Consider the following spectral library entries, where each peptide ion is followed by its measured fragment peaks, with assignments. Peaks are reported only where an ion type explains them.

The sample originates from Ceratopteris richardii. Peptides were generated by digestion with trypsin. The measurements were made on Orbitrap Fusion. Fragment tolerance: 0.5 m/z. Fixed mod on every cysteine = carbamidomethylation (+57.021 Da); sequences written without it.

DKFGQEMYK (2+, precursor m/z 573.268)
226.10  5 [b2-H2O]
244.18  3 [b2]
310.21  3 [y2]
373.22  3 [b3-H2O]
391.16  4 [b3]
441.24  4 [y3]
515.85  14 [y8(2+)]
564.41  100 [p-H2O(2+)]
755.23  14 [y6]
756.22  6 [y6 iso1]
902.31  29 [y7]
903.33  14 [y7 iso1]
999.35  6 [b8]
1000.35  2 [b8 iso1]
How sure: 99%

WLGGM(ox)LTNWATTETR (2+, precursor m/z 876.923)
607.23  29 [y5]
678.18  30 [y6]
727.14  100 [y13(2+)]
864.40  19 [y7]
867.74  20 [p-H2O(2+)]
978.40  26 [y8]
1062.44  14 [y9-NH3]
1079.62  24 [y9]
1192.55  18 [y10]
1453.51  51 [y13]
1454.50  14 [y13 iso1]
How sure: 99%

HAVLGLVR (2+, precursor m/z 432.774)
175.16  6 [y1]
181.13  11 [a2]
209.12  60 [b2]
290.07  14 [b3-H2O]
308.19  20 [b3]
421.14  12 [b4]
423.79  80 [p-H2O(2+)]
427.25  7 [y4-NH3]
444.29  23 [y4]
445.31  6 [y4 iso1]
557.29  49 [y5]
558.33  11 [y5 iso1]
656.33  100 [y6]
657.35  38 [y6 iso1]
690.29  7 [b7]
727.46  53 [y7]
728.37  12 [y7 iso1]
How sure: 99%

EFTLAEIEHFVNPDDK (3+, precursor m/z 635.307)
473.26  15 [b4-H2O]
535.88  9 [b9(2+)]
543.32  13 [y14(3+)]
544.22  23 [b5-H2O]
545.25  8 [b5-H2O iso1]
550.73  17 [y9(2+)]
562.53  6 [b5]
588.18  12 [y5]
607.40  34 [y10(2+)]
649.78  9 [b11-H2O(2+)]
671.93  57 [y11(2+)]
707.51  100 [y12(2+)]
764.16  18 [y13(2+)]
814.53  23 [y14(2+)]
How sure: 99%